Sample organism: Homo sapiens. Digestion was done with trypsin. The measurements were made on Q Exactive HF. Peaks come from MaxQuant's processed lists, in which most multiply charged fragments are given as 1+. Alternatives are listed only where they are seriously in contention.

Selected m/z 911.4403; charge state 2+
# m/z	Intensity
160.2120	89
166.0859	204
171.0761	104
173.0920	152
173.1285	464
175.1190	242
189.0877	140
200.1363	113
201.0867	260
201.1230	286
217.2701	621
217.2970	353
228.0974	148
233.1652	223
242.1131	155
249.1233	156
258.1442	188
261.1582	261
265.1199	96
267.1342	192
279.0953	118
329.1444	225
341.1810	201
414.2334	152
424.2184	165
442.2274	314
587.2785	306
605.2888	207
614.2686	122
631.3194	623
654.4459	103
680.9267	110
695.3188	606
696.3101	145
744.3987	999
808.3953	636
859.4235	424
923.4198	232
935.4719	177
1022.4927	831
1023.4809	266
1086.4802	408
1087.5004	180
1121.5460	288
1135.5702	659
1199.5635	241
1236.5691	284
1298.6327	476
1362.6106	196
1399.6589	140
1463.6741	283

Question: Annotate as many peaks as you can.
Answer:
175.1190	y1
695.3188	y5
808.3953	y6
923.4198	y7
1086.4802	y8
1199.5635	y9
1362.6106	y10
1463.6741	y11
201.1230	b2
258.1442	b3
744.3987	y6-CH4SO
859.4235	y7-CH4SO
1135.5702	y9-CH4SO
1298.6327	y10-CH4SO
341.1810	b4-H2O
442.2274	b5-H2O
605.2888	b6-H2O
173.1285	a2

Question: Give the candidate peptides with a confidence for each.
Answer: SLGTTYIYDIPEM(ox)FR (99%)

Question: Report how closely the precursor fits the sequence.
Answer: By calculation the m/z is 911.4400, which means an error of +0.3 ppm.